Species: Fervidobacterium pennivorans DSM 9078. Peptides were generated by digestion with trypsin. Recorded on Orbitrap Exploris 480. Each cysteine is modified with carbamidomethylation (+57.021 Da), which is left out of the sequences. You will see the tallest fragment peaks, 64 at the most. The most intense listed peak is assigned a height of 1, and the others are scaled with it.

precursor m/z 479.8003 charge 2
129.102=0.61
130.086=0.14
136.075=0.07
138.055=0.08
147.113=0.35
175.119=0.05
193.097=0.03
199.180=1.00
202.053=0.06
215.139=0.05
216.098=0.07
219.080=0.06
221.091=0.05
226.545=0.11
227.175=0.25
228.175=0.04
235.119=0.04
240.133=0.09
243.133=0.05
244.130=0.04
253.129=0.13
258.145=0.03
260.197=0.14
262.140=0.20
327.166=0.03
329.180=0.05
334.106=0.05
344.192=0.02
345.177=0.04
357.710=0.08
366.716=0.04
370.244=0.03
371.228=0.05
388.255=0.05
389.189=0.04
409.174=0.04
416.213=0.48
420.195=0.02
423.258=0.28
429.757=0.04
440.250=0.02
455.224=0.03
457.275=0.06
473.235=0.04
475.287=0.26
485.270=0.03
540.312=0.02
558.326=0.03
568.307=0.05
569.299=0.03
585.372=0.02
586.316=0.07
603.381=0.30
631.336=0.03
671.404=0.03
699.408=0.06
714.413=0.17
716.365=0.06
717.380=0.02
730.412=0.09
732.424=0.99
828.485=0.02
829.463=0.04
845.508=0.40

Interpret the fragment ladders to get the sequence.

With m/z 479.8003 and charge 2+, the precursor has a neutral mass of 957.586 Da.

y ions: C-terminus first, starting mass water plus a proton (19.018):
y1 147.113: +128.095 = K
y2 260.197: +113.084 = L/I
y3 388.255: +128.058 = Q
y4 475.287: +87.032 = S
y5 603.381: +128.094 = K
y6 732.424: +129.043 = E
y7 845.508: +113.084 = L/I
Subtract the last y ion from the whole peptide (MH+): 113.09 = L/I

Starting from a proton (1.007), the b series reads from the N-terminus:
b2 227.175: +226.168 = perhaps L/I + L/I
b ion 699.408: +472.233 = an open gap
Gap between the last b ion and the whole peptide (MH+, less water): 241.17 = possibly K + L/I

Result: IIEKSQLK, 957.586 Da (calculated). The mass differences alone cannot distinguish L from I.

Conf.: very strong
Peaks accounted for: 129.102 is y1-H2O; 130.086 is y1-NH3; 147.113 is y1; 199.180 is a2; 215.139 is internal IE-CO; 216.098 is internal SQ; 227.175 is b2; 240.133 is internal EK-H2O; 243.133 is internal IE; 258.145 is internal EK; 260.197 is y2; 327.166 is internal EKS-H2O; 329.180 is internal SQL; 344.192 is internal KSQ; 345.177 is internal EKS; 357.710 is y6-H2O(2+); 366.716 is y6(2+); 370.244 is y3-H2O; 371.228 is y3-NH3; 388.255 is y3; 423.258 is y7(2+); 457.275 is y4-H2O; 473.235 is internal EKSQ; 475.287 is y4; 585.372 is y5-H2O; 603.381 is y5; 671.404 is a6; 699.408 is b6; 714.413 is y6-H2O; 732.424 is y6; 828.485 is y7-NH3; 845.508 is y7